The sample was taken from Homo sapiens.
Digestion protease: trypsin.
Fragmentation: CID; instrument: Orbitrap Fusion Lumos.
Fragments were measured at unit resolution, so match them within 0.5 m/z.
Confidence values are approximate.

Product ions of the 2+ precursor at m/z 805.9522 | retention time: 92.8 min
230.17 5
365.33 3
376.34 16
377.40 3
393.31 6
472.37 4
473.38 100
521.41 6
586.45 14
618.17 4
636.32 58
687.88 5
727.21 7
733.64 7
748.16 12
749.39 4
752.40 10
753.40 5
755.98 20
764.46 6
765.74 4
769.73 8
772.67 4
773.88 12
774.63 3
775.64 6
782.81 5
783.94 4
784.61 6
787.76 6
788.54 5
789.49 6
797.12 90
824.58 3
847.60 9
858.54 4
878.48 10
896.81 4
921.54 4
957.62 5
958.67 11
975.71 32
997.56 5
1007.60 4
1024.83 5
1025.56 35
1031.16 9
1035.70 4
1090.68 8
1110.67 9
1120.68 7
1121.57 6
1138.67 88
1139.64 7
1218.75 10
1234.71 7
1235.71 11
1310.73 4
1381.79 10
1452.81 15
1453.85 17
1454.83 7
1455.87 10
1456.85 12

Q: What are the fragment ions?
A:
473.38,y2
797.12,precursor-H2O^2
1138.67,b7
636.32,b3
1025.56,b6
975.71,y6
376.34,y1
586.45,y3
958.67,y6-NH3
1235.71,b8
1218.75,y8
878.48,b5
1110.67,a7
847.60,y5
1090.68,y7
1139.64,b7 M+1
733.64,y4
1120.68,b7-H2O
521.41,b2
764.46,b4
393.31,b1
997.56,a6
957.62,y6-H2O
1007.60,b6-H2O
365.33,a1
377.40,y1 M+1

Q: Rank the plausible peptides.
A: (+229.16)-YQDQNFLPK(+229.16)
Match confidence: very strong, 99%

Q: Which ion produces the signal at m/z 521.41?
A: Ion b2 is the peak at m/z 521.41: the first 2 residues (YQ), charge 1+.

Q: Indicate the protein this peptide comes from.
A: Coiled-coil domain-containing protein 15 (CCDC15, Q0P6D6), residues 467 to 475.

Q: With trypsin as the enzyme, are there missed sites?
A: Missed sites: 0.

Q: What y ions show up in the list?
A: y1, y2, y3, y4, y5, y6, y7 and y8.